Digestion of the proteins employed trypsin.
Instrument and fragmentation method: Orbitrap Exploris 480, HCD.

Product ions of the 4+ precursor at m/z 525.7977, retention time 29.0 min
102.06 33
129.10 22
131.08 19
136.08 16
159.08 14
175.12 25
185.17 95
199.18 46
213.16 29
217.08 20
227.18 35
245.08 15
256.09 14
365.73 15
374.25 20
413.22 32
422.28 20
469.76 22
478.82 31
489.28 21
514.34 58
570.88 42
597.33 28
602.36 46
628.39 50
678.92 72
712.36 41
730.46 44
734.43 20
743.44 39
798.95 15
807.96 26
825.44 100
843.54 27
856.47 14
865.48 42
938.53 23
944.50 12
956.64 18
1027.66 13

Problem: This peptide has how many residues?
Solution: 19 residues in total.

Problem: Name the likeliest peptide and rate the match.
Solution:
#1 VIGTDEETDLALLKIDAKR: 0.99

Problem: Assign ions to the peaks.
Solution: 175.12 [y1]; 374.25 [y3]; 489.28 [y4]; 602.36 [y5]; 730.46 [y6]; 365.73 [y6^2+]; 843.54 [y7]; 422.28 [y7^2+]; 956.64 [y8]; 478.82 [y8^2+]; 1027.66 [y9]; 514.34 [y9^2+]; 570.88 [y10^2+]; 628.39 [y11^2+]; 678.92 [y12^2+]; 743.44 [y13^2+]; 807.96 [y14^2+]; 865.48 [y15^2+]; 944.50 [y17^2+]; 213.16 [b2]; 734.43 [y13-18^2+]; 798.95 [y14-18^2+]; 856.47 [y15-18^2+]; 185.17 [a2]; 131.08 [int. GT-28]; 159.08 [int. GT]; 217.08 [int. TD]; 245.08 [int. DE]; 102.06 [E immonium]
Looks chimeric with: ILLDWHVR (2+, m/z 526.31): 227.18 [b2]; 597.33 [y4]; 712.36 [y5]; 825.44 [y6]; 938.53 [y7]